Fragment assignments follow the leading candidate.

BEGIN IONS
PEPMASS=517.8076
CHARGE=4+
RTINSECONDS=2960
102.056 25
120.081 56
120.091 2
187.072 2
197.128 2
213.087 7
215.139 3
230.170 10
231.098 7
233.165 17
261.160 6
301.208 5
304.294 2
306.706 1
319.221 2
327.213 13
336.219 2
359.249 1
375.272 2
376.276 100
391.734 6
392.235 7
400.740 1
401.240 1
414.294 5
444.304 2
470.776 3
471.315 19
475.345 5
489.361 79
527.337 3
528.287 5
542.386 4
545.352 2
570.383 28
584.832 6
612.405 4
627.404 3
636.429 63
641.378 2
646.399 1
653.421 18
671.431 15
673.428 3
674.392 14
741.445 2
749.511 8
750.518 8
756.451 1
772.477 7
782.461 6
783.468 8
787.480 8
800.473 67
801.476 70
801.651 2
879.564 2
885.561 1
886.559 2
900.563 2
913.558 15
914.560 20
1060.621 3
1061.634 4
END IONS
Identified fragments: 376.276 is y1 | 475.345 is y2 | 612.405 is y3 | 306.706 is y3++ | 741.445 is y4 | 470.776 is y6++ | 528.287 is y7++ | 584.832 is y8++ | 641.378 is y9++ | 444.304 is b2 | 545.352 is b3 | 674.392 is b4 | 787.480 is b5 | 900.563 is b6 | 359.249 is y1-NH3 | 527.337 is b3-H2O | 646.399 is a4 | 102.056 is imm E | 230.170 is intact tag
Best hit: [TMT6plex]-TLTELILDAQEHVK[TMT6plex]
Estimated confidence: 99%
Modified residues: a TMT 6/10/11-plex tag on the N-terminus and a TMT 6/10/11-plex tag on K14 | Elemental formula: C87[13C]8H160N20[15N]2O28 | Calculated monoisotopic mass: 2067.1982 Da | Intensity explained: 25% | Bond coverage: 11 of 13 | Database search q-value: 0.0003 | Taxon: Rattus norvegicus

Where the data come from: Taxon: Rattus norvegicus. The proteins were cleaved with trypsin. The peptide ions were fragmented by HCD; the mass spectrometer was Q Exactive HF.